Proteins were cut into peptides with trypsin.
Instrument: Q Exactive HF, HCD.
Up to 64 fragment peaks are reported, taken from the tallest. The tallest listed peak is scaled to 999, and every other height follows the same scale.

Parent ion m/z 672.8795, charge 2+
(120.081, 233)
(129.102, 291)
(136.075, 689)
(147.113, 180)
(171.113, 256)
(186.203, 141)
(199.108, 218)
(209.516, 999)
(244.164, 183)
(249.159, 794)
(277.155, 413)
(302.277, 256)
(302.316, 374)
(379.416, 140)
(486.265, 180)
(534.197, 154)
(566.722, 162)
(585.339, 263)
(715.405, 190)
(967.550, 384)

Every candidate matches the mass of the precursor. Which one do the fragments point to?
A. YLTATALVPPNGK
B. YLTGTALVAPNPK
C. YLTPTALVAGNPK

Candidate C. Matched ions (b and y): 3 for A, 4 for B and 6 for C.

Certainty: confident
Peak identities: 147.113 y1; 244.164 y2; 486.265 y5; 585.339 y6; 967.550 y10; 277.155 b2; 129.102 y1-H2O; 249.159 a2; 171.113 VA internal; 199.108 TP internal; 136.075 Y immonium